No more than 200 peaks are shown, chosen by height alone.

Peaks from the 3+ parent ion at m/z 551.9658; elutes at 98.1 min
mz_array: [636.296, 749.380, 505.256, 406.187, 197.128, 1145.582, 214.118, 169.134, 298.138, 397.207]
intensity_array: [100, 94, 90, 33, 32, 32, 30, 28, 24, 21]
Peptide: VNPVVPEAVLMVC[Carbamidomethyl]AR [good]
Formula: C72H124N20O20S2
Calculated monoisotopic mass: 1652.8742 Da
Explained intensity: 100%
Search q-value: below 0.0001
Stretches of unproven order: V1-N2, P3-V5, P6-V9, C13-R15
Fragment matches: y3 (406.187), y4 (505.256), y5 (636.296), y6 (749.380), y10 (1145.582), b2 (214.118), int. PV-CO (169.134), int. PV (197.128), int. PEA (298.138), int. VPEA (397.207)

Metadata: The sample material stems from Microbacterium sp. Proteins separated briefly by SDS-PAGE, excised as polyacrylamide bands, trypsin-digested; peptides analysed by nanoLC-MS/MS on a Q Exactive HF with a 180-min gradient. Proteins were proteolysed with trypsin. The instrument used was Q Exactive HF.